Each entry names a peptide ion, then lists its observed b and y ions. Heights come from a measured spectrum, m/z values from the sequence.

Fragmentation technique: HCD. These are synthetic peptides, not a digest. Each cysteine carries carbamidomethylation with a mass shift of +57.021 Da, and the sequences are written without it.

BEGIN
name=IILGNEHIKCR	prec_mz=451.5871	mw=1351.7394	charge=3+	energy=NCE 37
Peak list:
> 175.119 990 "y1"
> 227.175 270 "b2"
> 335.150 410 "y2"
> 357.197 470 "y5(2+)"
> 421.719 80 "y6(2+)"
> 463.245 990 "y3"
> 478.740 210 "y7(2+)"
> 507.251 730 "y8(2+)"
> 563.793 690 "y9(2+)"
> 576.329 1000 "y4"
> 620.335 40 "y10(2+)"
> 713.388 750 "y5"
> 842.430 170 "y6"
> 956.473 70 "y7"
> 1013.495 330 "y8"
> 1126.579 20 "y9"
END

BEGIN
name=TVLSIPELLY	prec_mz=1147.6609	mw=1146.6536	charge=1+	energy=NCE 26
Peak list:
> 201.123 40 "b2"
> 314.207 50 "b3"
> 401.239 80 "b4"
> 408.249 30 "y3"
> 514.324 60 "b5"
> 634.345 1000 "y5"
> 740.419 30 "b7"
> 747.429 50 "y6"
> 834.461 10 "y7"
> 853.503 50 "b8"
> 947.545 10 "y8"
> 966.587 20 "b9"
END

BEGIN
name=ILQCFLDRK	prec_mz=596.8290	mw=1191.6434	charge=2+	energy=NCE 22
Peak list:
> 147.113 90 "y1"
> 227.175 330 "b2"
> 303.214 760 "y2"
> 355.234 220 "b3"
> 418.241 120 "y3"
> 483.745 1000 "y7(2+)"
> 515.265 70 "b4"
> 523.776 90 "b8(2+)"
> 531.325 130 "y4"
> 540.287 670 "y8(2+)"
> 662.333 80 "b5"
> 678.393 170 "y5"
> 775.417 50 "b6"
> 838.424 480 "y6"
> 890.444 420 "b7"
> 966.483 570 "y7"
> 1046.545 80 "b8"
> 1079.567 40 "y8"
END

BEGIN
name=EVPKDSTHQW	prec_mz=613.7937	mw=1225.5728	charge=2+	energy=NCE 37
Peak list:
> 205.097 200 "y1"
> 229.118 180 "b2"
> 333.156 190 "y2"
> 451.212 170 "y7(2+)"
> 470.215 230 "y3"
> 499.738 1000 "y8(2+)"
> 658.294 170 "y5"
> 773.321 790 "y6"
> 901.416 600 "y7"
> 998.469 860 "y8"
END